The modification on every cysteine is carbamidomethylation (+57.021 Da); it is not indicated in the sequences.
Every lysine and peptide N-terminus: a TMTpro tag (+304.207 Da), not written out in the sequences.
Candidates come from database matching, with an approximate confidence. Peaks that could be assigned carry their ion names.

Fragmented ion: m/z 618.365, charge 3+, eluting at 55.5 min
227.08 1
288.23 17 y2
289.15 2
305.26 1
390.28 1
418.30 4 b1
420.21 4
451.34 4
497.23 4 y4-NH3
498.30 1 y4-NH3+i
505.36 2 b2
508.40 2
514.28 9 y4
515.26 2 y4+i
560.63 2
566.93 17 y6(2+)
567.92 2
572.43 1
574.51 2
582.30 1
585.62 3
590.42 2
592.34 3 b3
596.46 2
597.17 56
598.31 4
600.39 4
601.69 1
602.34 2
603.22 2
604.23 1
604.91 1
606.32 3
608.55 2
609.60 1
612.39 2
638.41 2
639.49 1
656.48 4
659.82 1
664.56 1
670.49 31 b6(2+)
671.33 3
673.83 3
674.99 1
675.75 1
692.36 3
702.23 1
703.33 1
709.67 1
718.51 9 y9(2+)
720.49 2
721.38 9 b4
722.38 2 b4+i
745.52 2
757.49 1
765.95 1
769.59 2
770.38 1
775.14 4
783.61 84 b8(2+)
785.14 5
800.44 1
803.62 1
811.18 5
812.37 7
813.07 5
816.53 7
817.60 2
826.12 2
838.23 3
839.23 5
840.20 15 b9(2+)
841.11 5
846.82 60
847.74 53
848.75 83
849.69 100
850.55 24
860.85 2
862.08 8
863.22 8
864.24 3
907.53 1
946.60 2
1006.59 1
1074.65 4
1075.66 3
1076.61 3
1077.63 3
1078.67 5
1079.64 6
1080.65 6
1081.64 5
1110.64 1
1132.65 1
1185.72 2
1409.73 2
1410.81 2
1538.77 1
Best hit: LSSEWKPEIR
ID confidence: 99%
Formula: C72[13C]14H139N17[15N]4O23
Theoretical neutral mass: 1852.0704 Da
Share of listed intensity explained: 26%
Cleavages seen: 7 of 9
From protein: Neural cell adhesion molecule 1 (NCAM1, P13591)
Position in protein: 652-661
Peptide ends: one end was not made by the enzyme
Stretches of unproven order: W5-K6, P7-E8

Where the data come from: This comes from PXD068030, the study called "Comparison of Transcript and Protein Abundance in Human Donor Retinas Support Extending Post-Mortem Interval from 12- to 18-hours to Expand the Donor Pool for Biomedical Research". Source organism: Homo sapiens. The sample: material: retina (macular punch inferior to fovea); mixed in multiplex: post-mortem interval 12 h and 18 h, 7 donors; fraction: high pH fraction 31% acetonitrile. Digestion: trypsin. Instrument and fragmentation method: Orbitrap Eclipse, CID. Fragment m/z values are accurate only to about 0.5.